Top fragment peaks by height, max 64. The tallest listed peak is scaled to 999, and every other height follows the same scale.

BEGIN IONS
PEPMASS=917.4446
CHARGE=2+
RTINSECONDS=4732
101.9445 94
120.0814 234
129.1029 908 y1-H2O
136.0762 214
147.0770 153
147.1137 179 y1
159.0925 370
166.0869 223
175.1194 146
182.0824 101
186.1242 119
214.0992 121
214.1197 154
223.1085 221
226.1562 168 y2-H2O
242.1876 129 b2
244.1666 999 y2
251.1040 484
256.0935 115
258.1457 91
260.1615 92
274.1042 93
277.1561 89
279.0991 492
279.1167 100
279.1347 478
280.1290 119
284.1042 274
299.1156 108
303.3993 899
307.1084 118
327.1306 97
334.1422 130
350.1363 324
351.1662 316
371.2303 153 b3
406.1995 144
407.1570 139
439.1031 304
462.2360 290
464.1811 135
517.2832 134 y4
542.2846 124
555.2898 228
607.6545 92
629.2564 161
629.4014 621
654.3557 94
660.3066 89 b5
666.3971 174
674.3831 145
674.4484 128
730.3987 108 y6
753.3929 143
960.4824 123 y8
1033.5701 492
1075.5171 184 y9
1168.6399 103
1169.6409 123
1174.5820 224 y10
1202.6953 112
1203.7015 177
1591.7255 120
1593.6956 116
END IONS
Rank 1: LKEC[Carbamidomethyl]EVDTENVC[Carbamidomethyl]IPK
Probability correct: 99%
Alternative assignments: none close
PTMs: carbamidomethylation on C4 and carbamidomethylation on C12
Molecular formula: C76H128N20O28S2
Calculated monoisotopic mass: 1832.8648 Da
Cleavages seen: 9 of 14
Precursor neutral mass: 1832.875 Da
Termini: one end was not made by the enzyme
Order taken from the database: L1-K2, C4-E5, T8-E9, N10-V11, C12-I13

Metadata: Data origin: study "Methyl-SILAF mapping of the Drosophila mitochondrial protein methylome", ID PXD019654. The analysed material came from Drosophila melanogaster. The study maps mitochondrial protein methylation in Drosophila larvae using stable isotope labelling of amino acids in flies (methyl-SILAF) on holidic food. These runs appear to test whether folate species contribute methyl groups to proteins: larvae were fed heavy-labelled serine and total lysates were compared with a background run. The proteins underwent trypsin digestion. Which fragmentation method? HCD.